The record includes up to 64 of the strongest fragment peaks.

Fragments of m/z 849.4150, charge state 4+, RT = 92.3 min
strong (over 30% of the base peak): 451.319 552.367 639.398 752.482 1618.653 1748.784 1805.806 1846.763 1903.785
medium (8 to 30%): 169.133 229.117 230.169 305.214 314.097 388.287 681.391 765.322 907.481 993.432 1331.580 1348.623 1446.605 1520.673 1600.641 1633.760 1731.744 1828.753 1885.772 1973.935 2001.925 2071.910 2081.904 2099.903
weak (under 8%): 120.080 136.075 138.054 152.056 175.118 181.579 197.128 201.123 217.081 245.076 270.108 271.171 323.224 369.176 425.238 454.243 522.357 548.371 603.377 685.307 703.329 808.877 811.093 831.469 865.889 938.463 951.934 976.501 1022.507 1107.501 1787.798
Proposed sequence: [TMTpro]-TRTEDS[Phospho]EQDGDLDGPVIDESVLSTK[TMTpro]
P(correct): 99%
Other possibilities: n/a
Modified residues: a TMTpro tag on the N-terminus, phosphorylation on S6 and a TMTpro tag on K25; Calculated mass: 3393.6322 Da; Mass error: -0.4 ppm; Bonds covered: 12 of 24; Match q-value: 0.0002; Taxon: Mus musculus
Ions assigned: 451.319 y1+, 552.367 y2+, 639.398 y3+, 752.482 y4+, 907.481 b5+, 454.243 b5++, 1331.580 b8+, 1446.605 b9+, 1618.653 b11+, 1731.744 b12+, 1846.763 b13+, 1903.785 b14+, 2099.903 b16+, 976.501 b6-H3PO4+, 1348.623 b9-H3PO4+, 703.329 b10-H3PO4++, 1520.673 b11-H3PO4+, 1600.641 b11-H2O+, 1633.760 b12-H3PO4+, 1748.784 b13-H3PO4+, 1828.753 b13-H2O+, 1805.806 b14-H3PO4+, 1885.772 b14-H2O+, 951.934 b15-H3PO4++, 2001.925 b16-H3PO4+, 2081.904 b16-H2O+, 2071.910 a16+, 169.133 internal-PV-CO, 197.128 internal-PV, 201.123 internal-LS, 217.081 internal-ES, 229.117 internal-DL, 245.076 internal-ED, 270.108 internal-DGP, 369.176 internal-DGPV, 425.238 internal-PVID, 305.214 whole tag

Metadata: The biological material was derived from Mus musculus. Sample conditions: material: chondrocytes; extract: phosphopeptide enriched (Fe-NTA); fraction: 11. Protease for the digest: trypsin. The spectra were recorded on Orbitrap Fusion Lumos.